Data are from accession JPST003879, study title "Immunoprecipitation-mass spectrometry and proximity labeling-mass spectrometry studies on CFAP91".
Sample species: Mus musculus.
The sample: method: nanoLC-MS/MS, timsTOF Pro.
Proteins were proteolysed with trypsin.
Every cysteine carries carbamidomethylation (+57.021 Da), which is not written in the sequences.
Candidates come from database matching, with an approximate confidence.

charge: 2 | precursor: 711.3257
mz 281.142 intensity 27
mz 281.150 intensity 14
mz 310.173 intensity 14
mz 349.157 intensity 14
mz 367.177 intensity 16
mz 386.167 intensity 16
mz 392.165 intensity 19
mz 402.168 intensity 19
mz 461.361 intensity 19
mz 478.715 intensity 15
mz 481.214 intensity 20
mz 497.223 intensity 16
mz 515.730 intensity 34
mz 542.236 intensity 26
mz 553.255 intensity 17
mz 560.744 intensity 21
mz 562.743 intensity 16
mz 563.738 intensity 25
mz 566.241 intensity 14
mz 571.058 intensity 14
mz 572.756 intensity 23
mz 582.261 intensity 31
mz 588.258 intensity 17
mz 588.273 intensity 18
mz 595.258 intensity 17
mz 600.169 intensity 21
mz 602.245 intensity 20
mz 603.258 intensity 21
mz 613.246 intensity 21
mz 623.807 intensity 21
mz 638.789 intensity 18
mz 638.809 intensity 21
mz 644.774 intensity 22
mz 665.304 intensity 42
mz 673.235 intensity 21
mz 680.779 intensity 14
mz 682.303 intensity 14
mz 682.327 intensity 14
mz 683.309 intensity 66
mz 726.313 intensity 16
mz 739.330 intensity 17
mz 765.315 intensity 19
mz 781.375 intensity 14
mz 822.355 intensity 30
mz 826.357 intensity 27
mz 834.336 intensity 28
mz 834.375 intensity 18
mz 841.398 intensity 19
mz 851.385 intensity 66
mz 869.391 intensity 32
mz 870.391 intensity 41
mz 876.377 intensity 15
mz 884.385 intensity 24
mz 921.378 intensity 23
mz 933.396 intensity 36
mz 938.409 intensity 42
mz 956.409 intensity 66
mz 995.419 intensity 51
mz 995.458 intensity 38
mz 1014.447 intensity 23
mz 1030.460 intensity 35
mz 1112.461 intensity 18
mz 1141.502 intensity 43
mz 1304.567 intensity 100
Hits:
#1 NAHSATTWSGQYV (very strong)
PTMs: none
Mass error: -0.2 ppm
Intensity explained: 43%
Protein: Streptavidin (P22629)
Protein positions: 109-121
Taxon: Streptomyces avidinii
Observed mass: 1420.637 Da
Termini: one end was not made by the enzyme
Residues whose order the peaks leave open: N1-A5, G10-Q11
Peak annotations:
  281.150 y2
  392.165 b4-H2O
  478.715 b9^2
  481.214 b5
  553.255 y5
  562.743 b11-NH3^2
  582.261 b6
  665.304 b7-H2O
  683.309 b7
  739.330 y6
  841.398 a8
  851.385 b8-H2O
  869.391 b8
  938.409 b9-H2O
  956.409 b9
  995.419 b10-H2O
  995.458 y9-NH3
  1141.502 b11
  1304.567 b12